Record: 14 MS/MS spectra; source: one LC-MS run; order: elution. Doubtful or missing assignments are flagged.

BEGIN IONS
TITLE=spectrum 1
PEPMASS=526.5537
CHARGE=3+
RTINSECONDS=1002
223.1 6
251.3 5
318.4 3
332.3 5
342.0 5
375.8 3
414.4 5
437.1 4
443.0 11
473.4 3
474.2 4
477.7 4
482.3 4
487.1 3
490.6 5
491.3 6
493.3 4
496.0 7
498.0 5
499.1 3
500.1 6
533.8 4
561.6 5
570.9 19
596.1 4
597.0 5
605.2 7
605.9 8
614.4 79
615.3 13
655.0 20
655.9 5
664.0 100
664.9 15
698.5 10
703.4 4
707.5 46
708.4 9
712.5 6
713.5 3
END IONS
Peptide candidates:
* YSVSC[+57.0215]DDDHHSVR as its M+1 isotope 99%
What each peak is: a2 = 223.1 | y6^2 = 375.8 | y11^3 = 443.0 | y9^2 = 570.9 | y10^2 = 614.4 | y11-18^2 = 655.0 | y11^2 = 664.0 | y12-18^2 = 698.5 | y12^2 = 707.5

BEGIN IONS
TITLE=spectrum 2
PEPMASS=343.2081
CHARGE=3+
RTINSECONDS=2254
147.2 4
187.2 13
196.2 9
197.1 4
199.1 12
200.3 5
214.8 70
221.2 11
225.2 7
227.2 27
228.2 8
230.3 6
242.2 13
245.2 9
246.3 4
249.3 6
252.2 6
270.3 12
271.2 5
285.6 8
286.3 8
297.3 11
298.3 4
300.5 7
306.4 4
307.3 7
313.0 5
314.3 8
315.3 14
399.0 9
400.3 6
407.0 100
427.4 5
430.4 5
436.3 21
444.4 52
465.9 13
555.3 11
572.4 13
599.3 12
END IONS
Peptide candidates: not identified

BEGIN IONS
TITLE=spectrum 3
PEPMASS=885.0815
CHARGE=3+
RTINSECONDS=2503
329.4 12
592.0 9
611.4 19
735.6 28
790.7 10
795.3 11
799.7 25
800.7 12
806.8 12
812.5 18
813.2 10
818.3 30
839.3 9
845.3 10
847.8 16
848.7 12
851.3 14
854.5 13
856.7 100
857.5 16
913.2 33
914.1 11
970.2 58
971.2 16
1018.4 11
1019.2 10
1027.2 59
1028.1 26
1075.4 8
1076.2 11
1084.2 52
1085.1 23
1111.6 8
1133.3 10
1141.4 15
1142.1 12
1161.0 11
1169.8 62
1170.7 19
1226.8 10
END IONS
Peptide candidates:
* SNNGNNNNLNQSAEAGSIENPGKPGR 99%
What each peak is: y3 = 329.4 | y12^2 = 592.0 | y6 = 611.4 | y15^2 = 735.6 | y16^2 = 799.7 | y24^3 = 818.3 | y8 = 854.5 | y17^2 = 856.7 | y18^2 = 913.2 | y19^2 = 970.2 | y20^2 = 1027.2 | y21^2 = 1084.2 | y11 = 1111.6 | y22^2 = 1141.4 | y23^2 = 1169.8 | y24^2 = 1226.8

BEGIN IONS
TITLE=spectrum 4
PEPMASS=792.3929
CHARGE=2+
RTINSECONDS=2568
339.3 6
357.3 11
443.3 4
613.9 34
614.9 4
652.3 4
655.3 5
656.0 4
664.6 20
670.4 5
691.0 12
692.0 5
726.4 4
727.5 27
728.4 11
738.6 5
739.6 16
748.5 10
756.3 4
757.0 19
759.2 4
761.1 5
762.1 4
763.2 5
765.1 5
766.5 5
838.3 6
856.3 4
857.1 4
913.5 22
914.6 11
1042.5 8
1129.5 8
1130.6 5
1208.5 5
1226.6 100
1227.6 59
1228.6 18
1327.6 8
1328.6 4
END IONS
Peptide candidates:
* SPATPSEEGPPTVSAR as its M+1 isotope 90%
What each peak is: b4 = 357.3 | y12^2 = 613.9 | b7-18 = 652.3 | y13-18^2 = 655.3 | y13^2 = 664.6 | b7 = 670.4 | y14-18^2 = 691.0 | y7 = 727.5 | y7 13C = 728.4 | y15-18^2 = 739.6 | y15^2 = 748.5 | y8-18 = 766.5 | b9-18 = 838.3 | b9 = 856.3 | y9 = 913.5 | y9 13C = 914.6 | y10 = 1042.5 | y11 = 1129.5 | y11 13C = 1130.6 | y12-18 = 1208.5 | y12 = 1226.6 | y12 13C = 1227.6 | y13 = 1327.6 | y13 13C = 1328.6

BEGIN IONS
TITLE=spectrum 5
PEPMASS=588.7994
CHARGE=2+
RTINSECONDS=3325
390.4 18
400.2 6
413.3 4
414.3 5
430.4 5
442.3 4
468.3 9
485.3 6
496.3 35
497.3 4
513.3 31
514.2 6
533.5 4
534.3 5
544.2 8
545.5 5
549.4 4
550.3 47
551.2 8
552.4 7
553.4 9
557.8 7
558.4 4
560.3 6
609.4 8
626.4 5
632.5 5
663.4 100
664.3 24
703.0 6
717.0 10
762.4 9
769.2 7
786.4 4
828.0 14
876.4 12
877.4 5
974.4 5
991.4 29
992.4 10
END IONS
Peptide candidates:
* AIDNVLC[+57.0215]SQR as its M+1 isotope 99%
What each peak is: y3 = 390.4 | b4 = 414.3 | a5 = 485.3 | y8^2 = 496.3 | b5 = 513.3 | b5 13C = 514.2 | y4 = 550.3 | y4 13C = 551.2 | b6-17 = 609.4 | b6 = 626.4 | y5 = 663.4 | y5 13C = 664.3 | y6 = 762.4 | b7 = 786.4 | y7 = 876.4 | y7 13C = 877.4 | y8-17 = 974.4 | y8 = 991.4 | y8 13C = 992.4

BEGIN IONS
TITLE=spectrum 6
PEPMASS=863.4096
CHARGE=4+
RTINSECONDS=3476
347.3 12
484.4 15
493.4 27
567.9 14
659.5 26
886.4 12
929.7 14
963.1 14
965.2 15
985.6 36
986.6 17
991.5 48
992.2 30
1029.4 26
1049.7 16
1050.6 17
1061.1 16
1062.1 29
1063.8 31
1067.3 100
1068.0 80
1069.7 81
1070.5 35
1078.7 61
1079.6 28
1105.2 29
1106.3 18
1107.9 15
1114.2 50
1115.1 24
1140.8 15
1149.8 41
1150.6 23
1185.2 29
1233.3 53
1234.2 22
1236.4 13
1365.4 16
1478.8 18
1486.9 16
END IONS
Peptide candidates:
* HLNISNDDATAAAGGLAGDRPDC[+57.0215]GDERPSGSKPK as its M+1 isotope 90%
What each peak is: b3-18 = 347.3 | y9^2 = 493.4 | y12^2 = 659.5 | y27^3 = 886.4 | y17^2 = 929.7 | y18^2 = 965.2 | y9 = 985.6 | y9 13C = 986.6 | y30^3 = 991.5 | y31^3 = 1029.4 | b22^2 or y32^3 = 1067.3 | b32^3 or y21-18^2 = 1069.7 | y21^2 = 1078.7 | y22-18^2 or y33^3 = 1105.2 | y22^2 = 1114.2 | y23^2 = 1149.8 | y24^2 = 1185.2 | b25^2 = 1233.3 | y30^2 = 1486.9

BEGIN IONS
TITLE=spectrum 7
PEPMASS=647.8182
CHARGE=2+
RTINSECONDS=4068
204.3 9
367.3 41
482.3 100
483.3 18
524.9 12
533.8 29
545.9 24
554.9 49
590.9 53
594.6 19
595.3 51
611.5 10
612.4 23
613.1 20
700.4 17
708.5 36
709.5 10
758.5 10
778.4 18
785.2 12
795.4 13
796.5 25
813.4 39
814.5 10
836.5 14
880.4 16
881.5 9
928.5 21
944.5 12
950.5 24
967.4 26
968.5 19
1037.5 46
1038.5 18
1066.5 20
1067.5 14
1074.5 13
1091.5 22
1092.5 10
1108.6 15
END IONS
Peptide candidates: no peptide assigned

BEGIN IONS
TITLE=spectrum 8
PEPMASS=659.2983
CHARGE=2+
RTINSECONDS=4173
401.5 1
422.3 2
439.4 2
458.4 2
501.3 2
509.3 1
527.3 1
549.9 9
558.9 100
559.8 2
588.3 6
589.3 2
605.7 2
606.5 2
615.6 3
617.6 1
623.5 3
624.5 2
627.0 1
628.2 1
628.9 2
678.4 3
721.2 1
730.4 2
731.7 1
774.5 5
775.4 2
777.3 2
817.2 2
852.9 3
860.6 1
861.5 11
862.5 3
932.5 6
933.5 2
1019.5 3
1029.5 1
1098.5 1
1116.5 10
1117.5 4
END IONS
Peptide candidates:
* SNPSASWSYYR 99%
What each peak is: y6-18^2 = 422.3 | y3 = 501.3 | y9-18^2 = 549.9 | y9^2 = 558.9 | y4 = 588.3 | y4 13C = 589.3 | b7 = 730.4 | y5 = 774.5 | y5 13C = 775.4 | y6 = 861.5 | y6 13C = 862.5 | y7 = 932.5 | y7 13C = 933.5 | y8 = 1019.5 | y9 = 1116.5 | y9 13C = 1117.5

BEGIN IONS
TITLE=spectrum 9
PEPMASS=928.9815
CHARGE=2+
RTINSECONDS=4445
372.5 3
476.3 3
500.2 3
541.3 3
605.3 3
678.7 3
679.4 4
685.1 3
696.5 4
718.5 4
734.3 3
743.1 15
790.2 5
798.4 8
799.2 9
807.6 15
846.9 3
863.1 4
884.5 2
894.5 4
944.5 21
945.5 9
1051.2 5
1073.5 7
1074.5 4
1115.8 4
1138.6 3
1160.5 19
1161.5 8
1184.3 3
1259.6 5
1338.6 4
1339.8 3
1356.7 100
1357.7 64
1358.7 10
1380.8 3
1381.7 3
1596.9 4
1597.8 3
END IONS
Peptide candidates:
* IEEKPVSEPEIESEIK as its M+1 isotope 99%
What each peak is: y4 = 476.3 | b4 = 500.2 | y5 = 605.3 | b6-17 = 679.4 | b6 = 696.5 | y6 = 718.5 | y13^2 = 743.1 | y14^2 = 807.6 | y15-18^2 = 863.1 | a8 = 884.5 | b8-18 = 894.5 | y8 = 944.5 | y8 13C = 945.5 | y9 = 1073.5 | y9 13C = 1074.5 | b10 = 1138.6 | y10 = 1160.5 | y10 13C = 1161.5 | y11 = 1259.6 | y12-18 = 1338.6 | y12 = 1356.7 | y12 13C = 1357.7 | b12 = 1380.8

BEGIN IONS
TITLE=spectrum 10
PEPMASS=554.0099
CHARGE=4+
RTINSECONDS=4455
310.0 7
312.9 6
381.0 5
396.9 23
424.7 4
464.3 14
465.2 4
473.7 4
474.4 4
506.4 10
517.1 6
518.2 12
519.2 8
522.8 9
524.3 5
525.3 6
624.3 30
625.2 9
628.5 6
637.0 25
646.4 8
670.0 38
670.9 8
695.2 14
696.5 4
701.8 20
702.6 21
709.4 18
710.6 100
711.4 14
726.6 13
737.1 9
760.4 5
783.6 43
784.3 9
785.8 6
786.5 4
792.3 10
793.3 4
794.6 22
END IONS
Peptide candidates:
* QRDFVNINREFPAC[+57.0215]C[+57.0215]ER as its M+2 isotope 75%
* QRDFVNIN[+0.9840]REFPAC[+57.0215]C[+57.0215]ER as its M+1 isotope 15%
* QRDFVN[+0.9840]INREFPAC[+57.0215]C[+57.0215]ER as its M+1 isotope 5%
The extra dalton could be deamidation or an isotope peak.
What each peak is (top candidate): y6^2 = 396.9 | y3 = 464.3 | y3 13C = 465.2 | b12^3 = 506.4 | y12^3 = 522.8 | y4 = 624.3 | y4 13C = 625.2 | b5 = 646.4 | y10^2 = 670.0 | y5 = 695.2 | b11^2 = 710.6 | y11^2 = 726.6 | b6 = 760.4 | y12^2 = 783.6 | y6 = 792.3 | y6 13C = 793.3 | b13^2 = 794.6

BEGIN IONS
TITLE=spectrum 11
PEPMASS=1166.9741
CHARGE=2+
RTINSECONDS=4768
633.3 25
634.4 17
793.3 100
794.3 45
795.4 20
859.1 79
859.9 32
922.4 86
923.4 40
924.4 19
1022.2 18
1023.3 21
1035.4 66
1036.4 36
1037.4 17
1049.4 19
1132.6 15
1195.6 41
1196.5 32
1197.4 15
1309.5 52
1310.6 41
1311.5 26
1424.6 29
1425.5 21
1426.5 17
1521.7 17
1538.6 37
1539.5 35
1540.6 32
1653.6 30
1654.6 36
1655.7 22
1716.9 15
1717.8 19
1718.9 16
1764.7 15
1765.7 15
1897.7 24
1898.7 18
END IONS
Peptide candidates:
* FSTVDQ[+0.9840]DNDNC[+57.0215]LEC[+57.0215]NC[+57.0215]ALR as its M+1 isotope 50%
* FSTVDQDNDNC[+57.0215]LEC[+57.0215]N[+0.9840]C[+57.0215]ALR as its M+1 isotope 40%
* something else 10%
What each peak is (top candidate): y5 = 633.3 | y6 = 793.3 | y7 = 922.4 | y7 13C = 923.4 | b9 = 1023.3 | y8 = 1035.4 | y8 13C = 1036.4 | y17^2 = 1049.4 | y9 = 1195.6 | y9 13C = 1196.5 | y10 = 1309.5 | y10 13C = 1310.6 | y11 = 1424.6 | y11 13C = 1425.5 | y12-17 or b13-18 = 1521.7 | y12 = 1538.6 | y13 = 1653.6 | y13 13C = 1654.6 | y14-18 = 1764.7 | y15 = 1897.7 | y15 13C = 1898.7

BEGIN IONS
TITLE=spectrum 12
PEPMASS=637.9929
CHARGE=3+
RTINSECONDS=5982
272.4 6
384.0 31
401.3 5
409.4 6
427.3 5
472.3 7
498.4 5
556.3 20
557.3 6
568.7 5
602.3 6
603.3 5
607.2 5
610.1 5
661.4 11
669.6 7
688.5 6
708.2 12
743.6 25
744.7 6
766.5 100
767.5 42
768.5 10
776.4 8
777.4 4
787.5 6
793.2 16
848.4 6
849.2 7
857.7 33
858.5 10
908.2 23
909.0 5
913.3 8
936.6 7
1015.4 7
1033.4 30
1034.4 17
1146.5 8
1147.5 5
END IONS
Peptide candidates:
* PTEVAYDAEGLPIFHPR 99%
What each peak is: y2 = 272.4 | y6^2 = 384.0 | b4 = 427.3 | b5 = 498.4 | y4 = 556.3 | y4 13C = 557.3 | b6 = 661.4 | y5 = 669.6 | y12^2 = 708.2 | y13^2 or b14-18^2 = 743.6 | y6 = 766.5 | y6 13C = 767.5 | b7 = 776.4 | b7 13C = 777.4 | y14^2 = 793.2 | y15^2 = 857.7 | y16^2 = 908.2 | y8 = 936.6 | b10-18 = 1015.4 | b10 = 1033.4 | b10 13C = 1034.4 | b11 = 1146.5 | b11 13C = 1147.5

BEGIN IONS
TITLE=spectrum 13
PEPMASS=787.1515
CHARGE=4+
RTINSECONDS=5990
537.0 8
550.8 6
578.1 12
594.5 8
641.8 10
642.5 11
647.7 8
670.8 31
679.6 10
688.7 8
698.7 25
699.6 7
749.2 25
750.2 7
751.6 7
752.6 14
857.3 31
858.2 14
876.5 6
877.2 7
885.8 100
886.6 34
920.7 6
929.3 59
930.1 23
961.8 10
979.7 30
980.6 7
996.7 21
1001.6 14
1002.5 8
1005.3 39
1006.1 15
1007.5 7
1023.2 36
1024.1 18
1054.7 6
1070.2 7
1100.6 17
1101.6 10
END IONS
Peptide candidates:
* GFGYGHAPTLVSTSGESTIQFPDGRPLAGPK as its M+1 isotope 90%
What each peak is: b11^2 = 550.8 | y11^2 = 578.1 | b12^2 = 594.5 | y12^2 = 641.8 | b14^2 = 688.7 | y13^2 = 698.7 | y14^2 = 749.2 | y16^2 = 857.3 | y17-18^2 = 876.5 | y17^2 = 885.8 | y18^2 = 929.3 | y19^2 = 979.7 | b10 = 1001.6 | b10 13C = 1002.5 | y10 = 1007.5 | y20^2 = 1023.2 | b11 = 1100.6 | b11 13C = 1101.6

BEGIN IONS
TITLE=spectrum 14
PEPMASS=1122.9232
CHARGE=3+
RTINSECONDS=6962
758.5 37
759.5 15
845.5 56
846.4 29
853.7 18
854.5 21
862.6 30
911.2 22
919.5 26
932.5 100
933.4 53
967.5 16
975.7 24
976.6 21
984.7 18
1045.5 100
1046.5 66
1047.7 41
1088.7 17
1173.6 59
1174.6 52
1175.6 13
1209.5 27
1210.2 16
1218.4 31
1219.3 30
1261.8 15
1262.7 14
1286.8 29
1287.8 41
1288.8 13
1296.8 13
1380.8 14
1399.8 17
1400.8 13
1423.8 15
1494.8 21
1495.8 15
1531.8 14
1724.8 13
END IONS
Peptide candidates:
* IITHPNFNGNTLD[+57.0215]NDIMLIKLSSPATLNSR 20%
* IITH[+57.0215]PNFNGNTLDNDIMLIKLSSPATLNSR 10%
* IITHPNFNGNTLDND[+57.0215]IMLIKLSSPATLNSR 5%
* something else 65%
Positional isomers that this scan does not fully resolve.
What each peak is (top candidate): y7 = 758.5 | y7 13C = 759.5 | y8 = 845.5 | y8 13C = 846.4 | b15^2 = 862.6 | y9 = 932.5 | y9 13C = 933.4 | b17-18^2 = 975.7 | b17^2 = 984.7 | y10 = 1045.5 | y10 13C = 1046.5 | b19-18^2 = 1088.7 | y11 = 1173.6 | y11 13C = 1174.6 | b21^2 = 1218.4 | b22^2 = 1261.8 | y12 = 1286.8 | y13 = 1399.8 | y13 13C = 1400.8 | b13 = 1494.8 | b13 13C = 1495.8

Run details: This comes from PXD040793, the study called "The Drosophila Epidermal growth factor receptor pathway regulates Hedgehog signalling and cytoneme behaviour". The sample comes from Drosophila melanogaster. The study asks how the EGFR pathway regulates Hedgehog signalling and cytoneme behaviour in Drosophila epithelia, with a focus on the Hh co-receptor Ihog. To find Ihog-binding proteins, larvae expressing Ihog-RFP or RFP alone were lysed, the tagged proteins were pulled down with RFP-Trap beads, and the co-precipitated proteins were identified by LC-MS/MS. Conditions of this sample: material: whole larvae; genotype: act-Gal4, Gal80ts > UAS-Ihog-RFP; treatment: RFP-Trap pull-down of Ihog-RFP; time: 18 h transgene expression; extract: RFP-Trap immunoprecipitate. enzyme=trypsin. Run on LTQ Orbitrap Velos, fragmented with CID. The fragment scans are low resolution (about ±0.5 m/z).